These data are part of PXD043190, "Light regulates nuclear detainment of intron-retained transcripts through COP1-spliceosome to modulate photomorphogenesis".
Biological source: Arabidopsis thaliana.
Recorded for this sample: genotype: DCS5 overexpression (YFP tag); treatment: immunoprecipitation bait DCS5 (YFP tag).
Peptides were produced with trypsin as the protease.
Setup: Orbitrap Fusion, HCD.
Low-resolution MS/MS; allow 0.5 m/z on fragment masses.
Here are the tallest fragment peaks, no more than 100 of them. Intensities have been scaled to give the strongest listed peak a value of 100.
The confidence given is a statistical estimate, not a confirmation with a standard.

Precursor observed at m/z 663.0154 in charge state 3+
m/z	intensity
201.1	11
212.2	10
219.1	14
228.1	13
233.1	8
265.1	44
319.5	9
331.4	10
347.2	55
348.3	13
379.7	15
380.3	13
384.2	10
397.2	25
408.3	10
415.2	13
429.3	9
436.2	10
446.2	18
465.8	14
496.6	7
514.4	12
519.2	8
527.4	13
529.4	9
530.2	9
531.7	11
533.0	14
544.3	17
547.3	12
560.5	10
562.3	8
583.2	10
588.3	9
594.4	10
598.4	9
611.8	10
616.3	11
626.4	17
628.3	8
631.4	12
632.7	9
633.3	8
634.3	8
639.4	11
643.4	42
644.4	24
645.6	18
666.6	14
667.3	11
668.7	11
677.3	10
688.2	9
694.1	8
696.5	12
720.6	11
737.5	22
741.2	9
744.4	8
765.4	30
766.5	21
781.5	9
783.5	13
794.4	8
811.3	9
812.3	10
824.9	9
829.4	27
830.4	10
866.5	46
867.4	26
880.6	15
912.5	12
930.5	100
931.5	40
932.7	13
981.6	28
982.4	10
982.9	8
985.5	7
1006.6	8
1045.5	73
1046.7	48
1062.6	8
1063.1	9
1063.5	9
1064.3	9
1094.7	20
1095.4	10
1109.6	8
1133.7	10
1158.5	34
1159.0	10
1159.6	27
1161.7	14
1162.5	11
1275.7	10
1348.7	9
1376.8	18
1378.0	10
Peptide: FAQVTNPAIDPLREGLVM[Oxidation]
Posterior probability: 0.99
Modified residues: oxidation on M18
Calculated monoisotopic mass: 1986.0244 Da
Precursor error: -0.0 ppm
Measured neutral mass: 1986.024 Da
Peak annotations: 201.1 (b2-H2O), 219.1 (b2), 265.1 (y2), 347.2 (b3), 446.2 (b4), 465.8 (y8²⁺), 519.2 (a5), 529.4 (b10²⁺), 530.2 (b5-NH3), 547.3 (b5), 633.3 (a6), 634.3 (b12²⁺), 829.4 (b8), 830.4 (b8 13C), 912.5 (y8-H2O), 930.5 (y8), 931.5 (y8 13C), 1045.5 (y9), 1046.7 (y9 13C), 1158.5 (y10)